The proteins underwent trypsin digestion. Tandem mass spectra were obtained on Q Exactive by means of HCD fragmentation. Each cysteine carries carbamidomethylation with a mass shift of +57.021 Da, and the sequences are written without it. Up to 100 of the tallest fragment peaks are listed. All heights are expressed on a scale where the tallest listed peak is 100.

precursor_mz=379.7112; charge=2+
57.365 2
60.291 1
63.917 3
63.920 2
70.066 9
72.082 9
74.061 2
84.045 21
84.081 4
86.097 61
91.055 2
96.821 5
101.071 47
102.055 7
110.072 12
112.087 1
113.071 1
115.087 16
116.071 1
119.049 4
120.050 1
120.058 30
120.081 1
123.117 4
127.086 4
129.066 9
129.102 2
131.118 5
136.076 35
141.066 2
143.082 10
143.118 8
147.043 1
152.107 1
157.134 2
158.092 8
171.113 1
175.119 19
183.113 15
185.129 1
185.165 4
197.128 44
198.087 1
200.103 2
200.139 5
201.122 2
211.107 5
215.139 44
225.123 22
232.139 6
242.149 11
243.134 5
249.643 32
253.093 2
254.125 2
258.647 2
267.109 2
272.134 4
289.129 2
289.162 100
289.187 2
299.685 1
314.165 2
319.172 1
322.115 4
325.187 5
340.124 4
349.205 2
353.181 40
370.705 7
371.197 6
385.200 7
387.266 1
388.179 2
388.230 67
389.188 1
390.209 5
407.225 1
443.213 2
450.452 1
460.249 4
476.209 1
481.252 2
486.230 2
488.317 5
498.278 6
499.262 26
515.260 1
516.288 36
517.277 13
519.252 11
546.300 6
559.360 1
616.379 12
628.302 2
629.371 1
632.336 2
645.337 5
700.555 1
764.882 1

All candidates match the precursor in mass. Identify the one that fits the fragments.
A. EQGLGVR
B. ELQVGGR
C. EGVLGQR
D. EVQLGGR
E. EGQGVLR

Answer: B (ELQVGGR).

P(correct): 99%
Fragment annotation:
* 175.12 = y1 +R
* 232.14 = y2 +G
* 289.16 = y3 +G
* 388.23 = y4 +V
* 516.29 = y5 +Q
* 258.65 = y5 2+
* 629.37 = y6 +L
* 243.13 = b2 +EL
* 158.09 = y1-NH3
* 272.13 = y3-NH3
* 499.26 = y5-NH3
* 225.12 = b2-H2O
* 353.18 = b3-H2O
* 102.06 = a1
* 215.14 = a2
* 370.71 = precursor-H2O 2+
* 242.15 = int LQ
* 72.08 = immonium V
* 84.05 = immonium E-H2O
* 86.10 = immonium L/I
* 101.07 = immonium Q
* 112.09 = immonium R-NH3